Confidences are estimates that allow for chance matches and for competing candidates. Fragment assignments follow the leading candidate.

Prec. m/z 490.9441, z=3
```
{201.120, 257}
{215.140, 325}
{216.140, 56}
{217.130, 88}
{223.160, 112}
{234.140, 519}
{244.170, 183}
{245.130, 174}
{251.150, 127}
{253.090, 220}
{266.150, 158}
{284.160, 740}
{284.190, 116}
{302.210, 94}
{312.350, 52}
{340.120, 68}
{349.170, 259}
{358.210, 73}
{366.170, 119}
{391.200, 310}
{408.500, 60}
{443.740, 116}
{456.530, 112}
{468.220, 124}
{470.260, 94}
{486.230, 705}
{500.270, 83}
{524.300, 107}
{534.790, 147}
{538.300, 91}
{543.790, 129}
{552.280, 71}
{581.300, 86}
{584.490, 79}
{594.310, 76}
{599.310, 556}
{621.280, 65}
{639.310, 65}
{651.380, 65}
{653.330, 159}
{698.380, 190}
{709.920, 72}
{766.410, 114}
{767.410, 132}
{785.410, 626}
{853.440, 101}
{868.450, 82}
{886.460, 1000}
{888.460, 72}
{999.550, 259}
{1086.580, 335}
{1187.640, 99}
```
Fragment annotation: 215.140 (internal-LT); 251.150 (internal-LH); 253.090 (internal-HD); 349.170 (y3); 443.740 (y8^2); 468.220 (y4-18); 486.230 (y4); 500.270 (y9^2); 534.790 (y10-18^2); 543.790 (y10^2); 581.300 (y5-18); 594.310 (y11^2); 599.310 (y5); 698.380 (y6); 767.410 (y7-18); 785.410 (y7); 868.450 (y8-18); 886.460 (y8); 999.550 (y9); 1086.580 (y10); 1187.640 (y11)
Ranking:
  AVLTSLTSVLHDSK [0.99]
Precursor error: +1.0 ppm
Share of listed intensity explained: 56%
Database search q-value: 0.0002
Source protein: Cytochrome P450 2C13, male-specific (Cyp2c13, P20814)
Protein's organism: Rattus norvegicus
Peptide ends: one end was not made by the enzyme
Order not fixed by the main ion series: A1-L3, D12-K14

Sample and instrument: Organism(s): Rattus norvegicus. Enzyme used for proteolysis: trypsin. Acquisition was done on Q Exactive HF-X.